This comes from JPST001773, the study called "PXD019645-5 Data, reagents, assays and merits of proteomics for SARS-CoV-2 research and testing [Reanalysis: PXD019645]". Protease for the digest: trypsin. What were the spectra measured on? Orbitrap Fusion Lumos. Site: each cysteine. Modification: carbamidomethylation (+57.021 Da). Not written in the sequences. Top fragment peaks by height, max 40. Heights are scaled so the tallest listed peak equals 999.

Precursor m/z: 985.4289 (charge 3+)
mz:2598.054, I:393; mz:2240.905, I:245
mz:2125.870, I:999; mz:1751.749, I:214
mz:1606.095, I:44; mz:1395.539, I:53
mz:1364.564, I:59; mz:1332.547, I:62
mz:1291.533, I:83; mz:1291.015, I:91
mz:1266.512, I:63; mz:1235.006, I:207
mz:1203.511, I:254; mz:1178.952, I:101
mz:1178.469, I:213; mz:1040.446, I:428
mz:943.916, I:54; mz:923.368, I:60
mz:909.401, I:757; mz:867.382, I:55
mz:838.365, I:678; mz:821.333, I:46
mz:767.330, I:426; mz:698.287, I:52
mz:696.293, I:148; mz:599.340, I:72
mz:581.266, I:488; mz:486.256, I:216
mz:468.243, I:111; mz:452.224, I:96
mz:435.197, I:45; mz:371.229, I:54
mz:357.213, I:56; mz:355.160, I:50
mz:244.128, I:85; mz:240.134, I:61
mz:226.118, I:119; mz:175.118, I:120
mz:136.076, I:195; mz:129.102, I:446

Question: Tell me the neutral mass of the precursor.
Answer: The neutral mass is 2953.265 Da, from (m/z − 1.00728) × 3.

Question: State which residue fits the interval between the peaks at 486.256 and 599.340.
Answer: A gap of 113.084 fits leucine or isoleucine (L/I), residue mass 113.084.

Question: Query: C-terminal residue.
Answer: R (arginine).

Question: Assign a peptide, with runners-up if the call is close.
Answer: LDKELDDYREESEEYMAAADEYNR
Match confidence: 99%

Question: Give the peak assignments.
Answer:
136.076 → immonium Y
175.118 → y1
244.128 → DK internal
357.213 → b3
371.229 → KEL internal
435.197 → y3-NH3
452.224 → y3
468.243 → b4-H2O
486.256 → b4
581.266 → y4
599.340 → b5
696.293 → y5
767.330 → y6
821.333 → y7-NH3
838.365 → y7
867.382 → b14-H2O^2
909.401 → y8
1040.446 → y9
1178.469 → y19^2
1203.511 → y10
1235.006 → y20^2
1291.015 → y21-NH3^2
1332.547 → y11
1751.749 → b14
2125.870 → y17
2240.905 → y18
2598.054 → y21